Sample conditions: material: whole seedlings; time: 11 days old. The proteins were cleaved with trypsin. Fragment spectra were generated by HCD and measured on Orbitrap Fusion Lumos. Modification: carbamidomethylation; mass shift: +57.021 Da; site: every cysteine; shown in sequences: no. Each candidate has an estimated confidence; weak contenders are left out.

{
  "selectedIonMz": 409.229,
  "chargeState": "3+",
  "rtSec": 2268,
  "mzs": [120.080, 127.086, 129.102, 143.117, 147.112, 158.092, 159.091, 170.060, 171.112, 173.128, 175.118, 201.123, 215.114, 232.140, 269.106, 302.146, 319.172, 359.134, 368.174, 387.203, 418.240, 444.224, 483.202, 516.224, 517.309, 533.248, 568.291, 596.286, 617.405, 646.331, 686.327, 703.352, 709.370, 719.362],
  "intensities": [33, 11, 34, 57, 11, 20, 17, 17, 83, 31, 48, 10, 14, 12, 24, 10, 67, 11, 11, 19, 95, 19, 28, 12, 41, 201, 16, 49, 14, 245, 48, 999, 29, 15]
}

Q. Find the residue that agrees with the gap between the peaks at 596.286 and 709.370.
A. The spacing comes out at 113.084. That corresponds to leucine or isoleucine (L/I), residue mass 113.084.

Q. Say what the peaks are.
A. 175.118 = y1 +R; 319.172 = y3 +GS; 418.240 = y4 +V; 517.309 = y5 +V; 269.106 = b2 +MH; 368.174 = b3 +V; 483.202 = b4 +D; 596.286 = b5 +L; 709.370 = b6 +L; 158.092 = y1-NH3; 302.146 = y3-NH3; 568.291 = a5

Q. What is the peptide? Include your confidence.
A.
  MHVDLLVVGSR [98%]

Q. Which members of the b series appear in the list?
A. b2, b3, b4, b5 and b6.

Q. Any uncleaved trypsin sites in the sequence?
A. No, none.

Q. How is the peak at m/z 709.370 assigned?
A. Ion b6 is the peak at m/z 709.370: the first 6 residues (MHVDLL), charge 1+.

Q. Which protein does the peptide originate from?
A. AT3G11930 protein (At3g11930, B9DG73), residues 154 to 164 (shared; other genes: 3).